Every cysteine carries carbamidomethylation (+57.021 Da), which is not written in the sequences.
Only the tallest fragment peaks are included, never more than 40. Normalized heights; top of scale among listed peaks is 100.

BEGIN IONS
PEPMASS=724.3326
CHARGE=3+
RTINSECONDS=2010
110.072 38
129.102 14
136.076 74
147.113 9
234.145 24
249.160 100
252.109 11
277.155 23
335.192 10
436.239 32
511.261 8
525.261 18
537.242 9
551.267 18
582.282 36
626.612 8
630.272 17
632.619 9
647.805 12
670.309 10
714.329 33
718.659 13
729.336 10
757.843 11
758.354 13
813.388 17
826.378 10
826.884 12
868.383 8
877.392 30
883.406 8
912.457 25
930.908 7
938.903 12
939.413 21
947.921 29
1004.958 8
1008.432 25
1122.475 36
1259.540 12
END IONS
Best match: YIENHGVVHNMYYN(+0.98)TTSK
P(correct): 0.99
Modified residues: deamidation on N14
Molecular formula: C96H139N25O31S
Theoretical neutral mass: 2169.9790 Da
Error: -1.4 ppm
Explained intensity: 86%
Bond coverage: 15 of 17
From protein: Ectonucleotide pyrophosphatase/phosphodiesterase family member 7 (ENPP7, Q6UWV6)
Position in protein: 87-104
Taxon: Homo sapiens
Identified fragments: 249.160 -> a2, 136.076 -> imm(Y), 110.072 -> imm(H), 582.282 -> b10^2+, 1122.475 -> y9, 436.239 -> y4, 877.392 -> y7, 947.921 -> y16^2+, 912.457 -> b8, 1008.432 -> y8, 234.145 -> y2, 277.155 -> b2, 939.413 -> y16-NH3^2+, 551.267 -> y5, 525.261 -> b9^2+, 813.388 -> b7, 630.272 -> y10^2+, 129.102 -> y1-H2O, 718.659 -> precursor-NH3^3+, 1259.540 -> y10, 647.805 -> b11^2+, 826.884 -> y14^2+ iso1, 757.843 -> y13^2+, 252.109 -> NH internal, 335.192 -> y3, 826.378 -> y14^2+, 729.336 -> b12^2+, 147.113 -> y1, 883.406 -> y15^2+, 868.383 -> b14^2+

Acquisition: Organism of origin: Homo sapiens. The digesting enzyme was trypsin. Fragmentation was carried out by HCD.